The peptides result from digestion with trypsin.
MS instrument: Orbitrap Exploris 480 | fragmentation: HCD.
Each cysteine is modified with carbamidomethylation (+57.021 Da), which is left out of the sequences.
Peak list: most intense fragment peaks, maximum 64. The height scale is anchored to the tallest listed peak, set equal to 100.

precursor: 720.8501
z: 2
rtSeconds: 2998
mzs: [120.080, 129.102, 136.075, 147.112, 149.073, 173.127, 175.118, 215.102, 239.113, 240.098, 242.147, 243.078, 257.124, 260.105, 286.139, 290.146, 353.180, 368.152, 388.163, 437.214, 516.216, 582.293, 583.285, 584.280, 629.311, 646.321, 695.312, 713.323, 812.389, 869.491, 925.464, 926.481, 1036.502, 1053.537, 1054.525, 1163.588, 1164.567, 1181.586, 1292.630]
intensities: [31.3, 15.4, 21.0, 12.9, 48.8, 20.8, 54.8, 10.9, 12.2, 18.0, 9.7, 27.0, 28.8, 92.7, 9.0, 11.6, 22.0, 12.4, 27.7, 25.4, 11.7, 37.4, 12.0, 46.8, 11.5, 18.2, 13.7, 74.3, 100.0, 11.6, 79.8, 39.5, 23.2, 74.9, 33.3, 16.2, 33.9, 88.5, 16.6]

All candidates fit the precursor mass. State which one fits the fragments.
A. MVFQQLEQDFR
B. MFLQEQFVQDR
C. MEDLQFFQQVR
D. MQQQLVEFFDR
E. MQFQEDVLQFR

D

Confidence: 99%
Peak labels:
ion	m/z
imm. F	120.080
y1	175.118
internal QL	242.147
b2-NH3	243.078
internal QQ	257.124
b2	260.105
y2	290.146
b3	388.163
y3	437.214
b4	516.216
y9-H2O^2	582.293
y4	584.280
b5	629.311
y10-H2O^2	646.321
y5-H2O	695.312
y5	713.323
y6	812.389
y7	925.464
y8-NH3	1036.502
y8	1053.537
y9-H2O	1163.588
y9-NH3	1164.567
y9	1181.586
y10-NH3	1292.630